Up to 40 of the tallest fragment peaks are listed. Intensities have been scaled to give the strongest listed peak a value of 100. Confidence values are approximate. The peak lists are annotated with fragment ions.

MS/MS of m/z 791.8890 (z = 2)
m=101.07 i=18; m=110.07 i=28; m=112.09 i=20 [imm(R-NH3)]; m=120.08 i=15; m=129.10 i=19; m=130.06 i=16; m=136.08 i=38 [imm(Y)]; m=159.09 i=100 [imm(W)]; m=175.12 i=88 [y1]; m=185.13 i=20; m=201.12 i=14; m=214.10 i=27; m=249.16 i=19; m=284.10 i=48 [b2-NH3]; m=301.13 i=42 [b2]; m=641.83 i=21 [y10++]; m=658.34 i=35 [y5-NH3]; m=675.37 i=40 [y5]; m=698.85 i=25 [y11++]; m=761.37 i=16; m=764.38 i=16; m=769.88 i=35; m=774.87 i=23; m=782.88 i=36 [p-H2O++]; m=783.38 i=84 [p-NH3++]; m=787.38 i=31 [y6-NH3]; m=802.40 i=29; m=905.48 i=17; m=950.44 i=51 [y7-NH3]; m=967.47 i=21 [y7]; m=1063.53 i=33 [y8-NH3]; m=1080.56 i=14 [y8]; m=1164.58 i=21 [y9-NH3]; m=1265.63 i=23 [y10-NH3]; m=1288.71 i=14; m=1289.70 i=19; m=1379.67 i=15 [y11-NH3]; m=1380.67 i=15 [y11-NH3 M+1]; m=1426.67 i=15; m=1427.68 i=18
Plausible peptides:
  WNTTLYEGTWRR	99%
Chemical formula: C72H103N21O20
Mass error: -3.4 ppm
Cleavages seen: 6 of 11
Protein's organism: Homo sapiens
Measured neutral mass: 1581.763 Da
Stretches of unproven order: Y6-E7, G8-R11

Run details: organism=Homo sapiens. Recorded for this sample: strain: HEK293; material: cells; extract: total proteome; method: SILAC labelling; fraction: 01. Proteins were proteolysed with trypsin. Tandem mass spectra were obtained by HCD.